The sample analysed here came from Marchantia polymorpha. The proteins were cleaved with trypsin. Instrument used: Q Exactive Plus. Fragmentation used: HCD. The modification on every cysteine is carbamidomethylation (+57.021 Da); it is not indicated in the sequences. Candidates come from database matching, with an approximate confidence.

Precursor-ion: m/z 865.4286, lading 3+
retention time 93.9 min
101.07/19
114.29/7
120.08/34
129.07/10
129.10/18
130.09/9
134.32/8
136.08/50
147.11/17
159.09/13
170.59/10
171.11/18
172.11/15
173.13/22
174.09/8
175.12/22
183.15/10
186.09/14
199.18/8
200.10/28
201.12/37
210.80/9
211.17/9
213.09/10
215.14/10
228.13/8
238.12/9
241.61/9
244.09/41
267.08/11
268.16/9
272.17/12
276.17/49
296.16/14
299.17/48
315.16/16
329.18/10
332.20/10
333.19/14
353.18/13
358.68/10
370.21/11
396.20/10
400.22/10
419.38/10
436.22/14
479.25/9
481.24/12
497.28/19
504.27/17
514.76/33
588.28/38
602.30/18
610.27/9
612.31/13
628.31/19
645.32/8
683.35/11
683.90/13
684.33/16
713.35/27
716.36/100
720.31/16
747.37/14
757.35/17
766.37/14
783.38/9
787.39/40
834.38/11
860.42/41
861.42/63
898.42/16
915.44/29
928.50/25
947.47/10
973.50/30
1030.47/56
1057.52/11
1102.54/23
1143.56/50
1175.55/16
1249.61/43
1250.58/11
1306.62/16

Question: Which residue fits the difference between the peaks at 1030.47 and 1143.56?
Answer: With a residue mass of 113.08, leucine or isoleucine (L/I) matches the gap of 113.09.

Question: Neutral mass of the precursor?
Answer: Subtract 1.00728 from the m/z and multiply the result by 3: 2593.264 Da.

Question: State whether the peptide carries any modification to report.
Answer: Modified: yes (oxidation on M11).

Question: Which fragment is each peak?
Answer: 175.12 [y1+] | 276.17 [y2+] | 504.27 [y4+] | 716.36 [y6+] | 358.68 [y6++] | 787.39 [y7+] | 915.44 [y8+] | 1030.47 [y9+] | 1143.56 [y10+] | 1306.62 [y11+] | 200.10 [b2+] | 299.17 [b3+] | 400.22 [b4+] | 602.30 [b6+] | 1175.55 [b11+] | 898.42 [y8-NH3+] | 683.35 [b7-H2O+] | 101.07 [a1+] | 172.11 [a2+] | 136.08 [Imm-Y]

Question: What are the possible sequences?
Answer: QAVTAMVQQAM(+15.99)LYIDQAPDLDTR
Match probability: 0.99

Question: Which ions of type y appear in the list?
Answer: y1, y2, y4, y6, y7, y8, y9, y10 and y11.